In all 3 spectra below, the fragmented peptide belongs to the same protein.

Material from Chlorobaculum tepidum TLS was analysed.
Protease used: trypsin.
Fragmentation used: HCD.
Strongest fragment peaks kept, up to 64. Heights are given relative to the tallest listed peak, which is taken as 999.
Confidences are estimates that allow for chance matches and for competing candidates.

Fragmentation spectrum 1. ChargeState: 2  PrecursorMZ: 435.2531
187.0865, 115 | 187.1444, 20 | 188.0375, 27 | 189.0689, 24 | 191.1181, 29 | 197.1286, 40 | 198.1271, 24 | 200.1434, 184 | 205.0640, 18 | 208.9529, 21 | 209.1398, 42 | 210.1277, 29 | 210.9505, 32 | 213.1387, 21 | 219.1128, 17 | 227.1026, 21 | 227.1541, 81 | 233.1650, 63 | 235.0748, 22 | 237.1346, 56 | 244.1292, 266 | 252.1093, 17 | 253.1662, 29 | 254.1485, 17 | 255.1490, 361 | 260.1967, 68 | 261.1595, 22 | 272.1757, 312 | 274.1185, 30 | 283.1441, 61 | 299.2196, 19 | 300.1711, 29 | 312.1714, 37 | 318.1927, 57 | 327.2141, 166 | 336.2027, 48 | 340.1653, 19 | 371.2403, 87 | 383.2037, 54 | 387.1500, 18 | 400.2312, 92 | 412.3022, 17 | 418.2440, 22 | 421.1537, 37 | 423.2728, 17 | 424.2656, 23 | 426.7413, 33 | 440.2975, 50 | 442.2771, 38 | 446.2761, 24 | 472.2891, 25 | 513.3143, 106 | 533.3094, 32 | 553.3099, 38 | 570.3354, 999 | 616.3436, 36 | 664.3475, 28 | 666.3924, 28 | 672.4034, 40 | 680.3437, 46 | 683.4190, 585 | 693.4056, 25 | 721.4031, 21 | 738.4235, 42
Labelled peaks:
mz,ion
244.13,y2 +PQ
400.23,y3 +R
513.31,y4 +I
570.34,y5 +G
683.42,y6 +L
300.17,b2 +WL
227.10,y2-NH3
383.20,y3-NH3
553.31,y5-NH3
666.39,y6-NH3
272.18,a2
426.74,p-NH3(2+)
327.21,int GIR
424.27,int GIRP
440.30,int LGIR
Proposed sequence: WLGIRPQ (99%)

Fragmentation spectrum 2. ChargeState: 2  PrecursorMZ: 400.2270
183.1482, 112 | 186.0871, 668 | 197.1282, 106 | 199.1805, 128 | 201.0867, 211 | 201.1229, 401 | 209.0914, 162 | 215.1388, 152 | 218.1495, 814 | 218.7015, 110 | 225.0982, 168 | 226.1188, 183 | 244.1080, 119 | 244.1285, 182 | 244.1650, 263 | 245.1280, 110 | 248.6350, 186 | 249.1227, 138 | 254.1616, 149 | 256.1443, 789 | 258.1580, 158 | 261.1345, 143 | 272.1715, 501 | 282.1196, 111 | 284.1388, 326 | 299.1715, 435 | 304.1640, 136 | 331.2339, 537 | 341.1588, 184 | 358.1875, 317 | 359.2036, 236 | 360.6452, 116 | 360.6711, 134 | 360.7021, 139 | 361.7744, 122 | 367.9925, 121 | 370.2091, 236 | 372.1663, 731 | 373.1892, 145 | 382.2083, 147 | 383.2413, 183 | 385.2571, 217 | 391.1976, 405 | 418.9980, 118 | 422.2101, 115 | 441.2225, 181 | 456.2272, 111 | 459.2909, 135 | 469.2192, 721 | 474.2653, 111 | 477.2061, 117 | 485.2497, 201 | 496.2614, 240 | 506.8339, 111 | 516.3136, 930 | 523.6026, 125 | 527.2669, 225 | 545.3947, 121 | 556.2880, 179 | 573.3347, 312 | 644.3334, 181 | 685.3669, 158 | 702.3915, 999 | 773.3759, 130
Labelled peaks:
mz,ion
218.15,y2 +AK
331.23,y3 +L
459.29,y4 +Q
516.31,y5 +G
702.39,y6 +W
284.14,b2 +PW
341.16,b3 +G
469.22,b4 +Q
201.12,y2-NH3
685.37,y6-NH3
256.14,a2
441.22,a4
299.17,int GQL
370.21,int GQLA
372.17,int WGQ
485.25,int WGQL
Proposed sequence: PWGQLAK (95%)

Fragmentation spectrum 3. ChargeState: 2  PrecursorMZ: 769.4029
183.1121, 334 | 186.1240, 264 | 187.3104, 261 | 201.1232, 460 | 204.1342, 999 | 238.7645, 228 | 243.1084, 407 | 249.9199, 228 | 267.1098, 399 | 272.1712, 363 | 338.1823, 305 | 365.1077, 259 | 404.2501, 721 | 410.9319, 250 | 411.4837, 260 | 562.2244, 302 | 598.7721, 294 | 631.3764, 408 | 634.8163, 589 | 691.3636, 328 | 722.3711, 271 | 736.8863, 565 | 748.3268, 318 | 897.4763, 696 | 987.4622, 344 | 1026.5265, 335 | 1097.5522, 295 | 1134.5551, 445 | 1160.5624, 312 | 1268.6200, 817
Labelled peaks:
mz,ion
204.13,y2 +GK
404.25,y4 +SL
631.38,y6 +NI
897.48,y8 +HE
1026.53,y9 +E
1097.55,y10 +A
1268.62,y12 +GN
634.82,y12(2+)
691.36,y13(2+) +I
1134.56,b11
186.12,y2-H2O
183.11,int IS-H2O
201.12,int IS
243.11,int GNA
267.11,int EH
Proposed sequence: GVIGNAEHENISLGK (99%)

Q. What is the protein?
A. Large ribosomal subunit protein uL2 (rplB, Q8KAH5).

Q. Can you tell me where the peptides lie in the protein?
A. GVIGNAEHENISLGK (193-207), WLGIRPQ (213-219), PWGQLAK (251-257).

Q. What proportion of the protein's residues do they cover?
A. Coverage: 29 of 279 residues, 10%.